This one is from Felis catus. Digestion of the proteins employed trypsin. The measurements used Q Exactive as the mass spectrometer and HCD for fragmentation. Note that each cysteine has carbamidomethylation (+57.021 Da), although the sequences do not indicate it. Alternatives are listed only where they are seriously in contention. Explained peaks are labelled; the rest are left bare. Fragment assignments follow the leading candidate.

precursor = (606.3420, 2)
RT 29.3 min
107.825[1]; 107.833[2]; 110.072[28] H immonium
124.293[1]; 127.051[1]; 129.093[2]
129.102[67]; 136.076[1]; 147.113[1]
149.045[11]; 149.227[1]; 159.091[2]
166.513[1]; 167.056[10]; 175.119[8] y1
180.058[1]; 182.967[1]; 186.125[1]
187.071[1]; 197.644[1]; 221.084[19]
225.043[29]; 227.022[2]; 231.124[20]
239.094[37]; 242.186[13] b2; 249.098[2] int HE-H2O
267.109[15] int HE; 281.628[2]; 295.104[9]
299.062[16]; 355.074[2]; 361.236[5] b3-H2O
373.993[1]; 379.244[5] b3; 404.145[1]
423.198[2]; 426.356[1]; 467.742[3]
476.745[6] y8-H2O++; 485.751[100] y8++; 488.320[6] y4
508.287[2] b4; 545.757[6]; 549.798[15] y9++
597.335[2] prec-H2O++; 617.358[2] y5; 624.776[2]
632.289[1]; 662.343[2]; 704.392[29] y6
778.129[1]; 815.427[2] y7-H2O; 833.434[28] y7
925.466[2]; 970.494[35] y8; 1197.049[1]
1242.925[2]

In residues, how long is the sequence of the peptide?
10 amino acid residues.

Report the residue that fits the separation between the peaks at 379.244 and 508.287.
gap=129.043; residue=glutamate (E); residue mass=129.043

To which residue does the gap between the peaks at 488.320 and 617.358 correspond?
Peak-to-peak difference 129.038; matches glutamate (E), residue mass 129.043.

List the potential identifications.
IKHESELSLR
Assignment confidence: 0.99